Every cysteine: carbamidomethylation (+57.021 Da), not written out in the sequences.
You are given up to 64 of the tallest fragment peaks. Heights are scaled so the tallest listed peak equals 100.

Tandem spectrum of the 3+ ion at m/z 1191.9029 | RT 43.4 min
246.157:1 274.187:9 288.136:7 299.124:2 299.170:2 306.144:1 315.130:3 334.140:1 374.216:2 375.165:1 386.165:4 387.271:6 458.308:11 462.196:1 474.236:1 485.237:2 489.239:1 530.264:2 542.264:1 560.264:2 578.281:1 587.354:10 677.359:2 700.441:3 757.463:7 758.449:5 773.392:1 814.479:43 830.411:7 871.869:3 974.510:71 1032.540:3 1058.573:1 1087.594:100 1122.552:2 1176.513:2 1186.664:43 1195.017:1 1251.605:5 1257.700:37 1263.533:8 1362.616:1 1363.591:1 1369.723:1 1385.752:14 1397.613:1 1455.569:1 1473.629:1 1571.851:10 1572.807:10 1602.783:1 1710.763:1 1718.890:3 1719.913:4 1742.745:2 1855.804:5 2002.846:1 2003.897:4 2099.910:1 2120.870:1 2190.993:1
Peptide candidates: {"MGVLETSFKEECESDLFGEQAVLCGGLEAIVR": 0.99}
Modifications: only the fixed ones | Theoretical neutral mass: 3572.6837 Da | Precursor mass error: +0.9 ppm | Matched intensity: 82% | Cleavages seen: 18 of 31 | Protein match: Ketol-acid reductoisomerase (NADP(+)) (ilvC, O25097) | Measured neutral mass: 3572.687 Da | Order not fixed by the main ion series: M1-V3, L4-E5, T6-E10, C12-D15, F17-E19, V31-R32
Annotated peaks:
y10	1087.594
y9	974.510
y8	814.479
y11	1186.664
y12	1257.700
y13	1385.752
y4	458.308
y5	587.354
y2	274.187
y7	757.463
b3	288.136
y3	387.271
b16	1855.804
b11	1251.605
int. GEQA	386.165
y6	700.441
int. GEQ	315.130
y16	1718.890
b15(2+)	871.869
int. QAV	299.170
b5	530.264
b15	1742.745
b10	1122.552
int. FGE	334.140
int. FGEQ	462.196

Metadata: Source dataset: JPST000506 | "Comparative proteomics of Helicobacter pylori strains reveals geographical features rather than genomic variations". Experimental condition: organism: Helicobacter pylori. Digestion was done with trypsin.